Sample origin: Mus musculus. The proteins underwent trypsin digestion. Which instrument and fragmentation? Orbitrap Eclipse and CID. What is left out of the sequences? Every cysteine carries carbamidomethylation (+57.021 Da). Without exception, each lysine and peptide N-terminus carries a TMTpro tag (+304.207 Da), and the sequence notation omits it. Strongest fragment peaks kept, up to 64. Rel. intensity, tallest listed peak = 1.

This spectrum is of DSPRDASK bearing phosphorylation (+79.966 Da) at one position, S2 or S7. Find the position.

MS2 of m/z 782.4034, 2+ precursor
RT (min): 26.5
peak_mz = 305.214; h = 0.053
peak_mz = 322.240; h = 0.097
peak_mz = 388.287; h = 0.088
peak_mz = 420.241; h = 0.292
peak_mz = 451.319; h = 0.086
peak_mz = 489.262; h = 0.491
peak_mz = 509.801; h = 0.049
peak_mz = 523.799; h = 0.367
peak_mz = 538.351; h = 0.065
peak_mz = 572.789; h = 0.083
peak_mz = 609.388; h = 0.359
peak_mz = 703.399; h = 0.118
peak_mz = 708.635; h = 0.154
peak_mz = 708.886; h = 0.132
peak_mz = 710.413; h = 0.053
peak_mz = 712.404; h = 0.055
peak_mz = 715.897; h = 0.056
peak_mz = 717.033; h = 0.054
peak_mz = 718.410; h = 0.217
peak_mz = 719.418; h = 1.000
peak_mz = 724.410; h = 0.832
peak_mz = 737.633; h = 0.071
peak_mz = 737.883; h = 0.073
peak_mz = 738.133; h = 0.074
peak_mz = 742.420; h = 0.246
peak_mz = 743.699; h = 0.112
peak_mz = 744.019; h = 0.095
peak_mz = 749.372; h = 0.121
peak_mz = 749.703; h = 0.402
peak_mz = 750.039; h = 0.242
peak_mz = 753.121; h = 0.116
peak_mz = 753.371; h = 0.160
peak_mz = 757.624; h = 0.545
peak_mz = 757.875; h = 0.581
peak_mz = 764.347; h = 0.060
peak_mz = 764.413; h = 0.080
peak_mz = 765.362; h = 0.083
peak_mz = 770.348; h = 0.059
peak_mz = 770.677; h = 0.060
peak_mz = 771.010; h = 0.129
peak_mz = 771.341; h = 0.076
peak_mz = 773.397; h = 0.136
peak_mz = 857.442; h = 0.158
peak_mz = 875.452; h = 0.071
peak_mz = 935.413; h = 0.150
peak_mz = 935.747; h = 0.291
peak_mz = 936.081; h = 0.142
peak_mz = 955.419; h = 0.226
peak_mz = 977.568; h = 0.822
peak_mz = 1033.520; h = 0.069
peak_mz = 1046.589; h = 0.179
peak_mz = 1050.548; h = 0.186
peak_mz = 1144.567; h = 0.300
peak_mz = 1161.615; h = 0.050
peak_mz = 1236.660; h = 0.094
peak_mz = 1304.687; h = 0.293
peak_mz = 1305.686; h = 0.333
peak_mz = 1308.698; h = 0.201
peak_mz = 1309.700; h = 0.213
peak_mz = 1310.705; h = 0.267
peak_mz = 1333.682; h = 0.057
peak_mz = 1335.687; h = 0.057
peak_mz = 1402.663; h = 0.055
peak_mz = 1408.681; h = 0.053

Ion(s) y3 at 609.388, y4 at 724.410 and y6 at 977.568: match for S2, no match for S7. Result: site S2, DS[Phospho]PRDASK.

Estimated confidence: almost certain, 99%
Fragment matches:
  451.319 y1
  538.351 y2
  609.388 y3
  724.410 y4
  977.568 y6
  1144.567 y7
  572.789 y7^2
  420.241 b1
  955.419 b5
  1046.589 y7-H3PO4
  523.799 y7-H3PO4^2
  489.262 b2-H3PO4
  742.420 b4-H3PO4
  857.442 b5-H3PO4
  773.397 p-H2O^2
  305.214 cleaved tag